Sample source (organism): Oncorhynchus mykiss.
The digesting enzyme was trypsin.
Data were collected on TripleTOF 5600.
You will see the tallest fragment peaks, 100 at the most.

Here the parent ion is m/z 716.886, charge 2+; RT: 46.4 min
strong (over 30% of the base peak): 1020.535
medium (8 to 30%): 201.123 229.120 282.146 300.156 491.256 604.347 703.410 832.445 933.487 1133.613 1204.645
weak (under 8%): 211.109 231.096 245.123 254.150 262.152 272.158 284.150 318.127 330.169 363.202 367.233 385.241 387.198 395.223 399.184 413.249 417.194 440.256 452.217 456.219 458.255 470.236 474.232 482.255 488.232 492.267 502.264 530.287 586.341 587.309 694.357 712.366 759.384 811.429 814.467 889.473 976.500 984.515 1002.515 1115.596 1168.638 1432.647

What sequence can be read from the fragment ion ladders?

Precursor at m/z 716.886 and 2+, hence neutral mass 1431.757 Da.

The y ions, taken from the C-terminus, build up from water plus a proton (19.018):
y2 262.152: +243.134 = perhaps D + K, or R + S (order unknown)
y3 363.202: +101.050 = T
y4 491.256: +128.054 = Q
y5 604.347: +113.091 = L/I
y6 703.410: +99.063 = V
y7 832.445: +129.035 = E
y8 933.487: +101.042 = T
y9 1020.535: +87.048 = S
y10 1133.613: +113.078 = L/I
y11 1204.645: +71.032 = A
From the last y ion to the intact peptide (MH+): 228.12 = perhaps D + L/I, or E + V (order unknown)

b ions: N-terminus first, starting mass one proton (1.007):
b2 229.120: +228.113 = perhaps D + L/I, or E + V, or M + P (order unknown)
b3 300.156: +71.036 = A

That gives [gap 228.113]ALSTEVLQT[gap 243.134]; these steps do not settle the rest. Any L could be I.

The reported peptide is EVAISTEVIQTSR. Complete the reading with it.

Gap 228.113 -> EV (228.111)
Gap 243.134 -> SR (243.133)
The whole peptide comes to 1431.757 Da, against 1431.757 measured.

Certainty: very strong
What each peak is: a2 at 201.123 | b2-H2O at 211.109 | b2 at 229.120 | internal-TE at 231.096 | y2-NH3 at 245.123 | y2 at 262.152 | a3 at 272.158 | b3-H2O at 282.146 | b3 at 300.156 | internal-TEV at 330.169 | y3 at 363.202 | b4-H2O at 395.223 | y8-H2O++ at 458.255 | y4-NH3 at 474.232 | b5-H2O at 482.255 | y4 at 491.256 | y9-NH3++ at 502.264 | y5-H2O at 586.341 | y5-NH3 at 587.309 | y5 at 604.347 | y6 at 703.410 | b8-H2O at 811.429 | y7 at 832.445 | y8 at 933.487 | y9-H2O at 1002.515 | y9 at 1020.535 | y10-H2O at 1115.596 | y10 at 1133.613 | y11 at 1204.645